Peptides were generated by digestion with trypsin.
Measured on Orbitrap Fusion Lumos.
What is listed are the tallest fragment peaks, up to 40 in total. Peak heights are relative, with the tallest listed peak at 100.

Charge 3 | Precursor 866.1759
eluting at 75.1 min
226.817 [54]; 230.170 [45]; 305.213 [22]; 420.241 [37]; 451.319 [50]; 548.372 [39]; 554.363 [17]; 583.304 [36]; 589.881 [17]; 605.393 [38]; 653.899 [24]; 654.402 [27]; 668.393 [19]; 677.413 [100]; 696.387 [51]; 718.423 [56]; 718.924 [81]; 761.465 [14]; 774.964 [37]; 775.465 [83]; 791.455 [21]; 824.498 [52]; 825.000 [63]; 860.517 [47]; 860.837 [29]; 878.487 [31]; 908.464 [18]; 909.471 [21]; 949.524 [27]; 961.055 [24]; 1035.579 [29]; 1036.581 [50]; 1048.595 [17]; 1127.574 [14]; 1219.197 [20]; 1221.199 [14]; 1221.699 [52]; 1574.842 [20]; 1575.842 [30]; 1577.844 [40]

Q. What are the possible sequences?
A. (tmtpro)-GAIQK(tmtpro)AEEIVASNPEK(tmtpro)
Reliability: very high

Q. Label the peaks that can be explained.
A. 305.213 intact tag, 451.319 y1, 653.899 b7^2, 654.402 b7^2 13C, 677.413 y3, 718.423 b8^2, 718.924 b8^2 13C, 774.964 b9^2, 791.455 y4, 824.498 b10^2, 825.000 b10^2 13C, 878.487 y5, 949.524 y6, 1048.595 y7
Further peaks fit a co-eluting peptide: (tmtpro)-DYLPDAFGPK(tmtpro) [z=2] - 548.372 y2, 583.304 b2, 605.393 y3, 696.387 b3, 908.464 b5, 1035.579 y7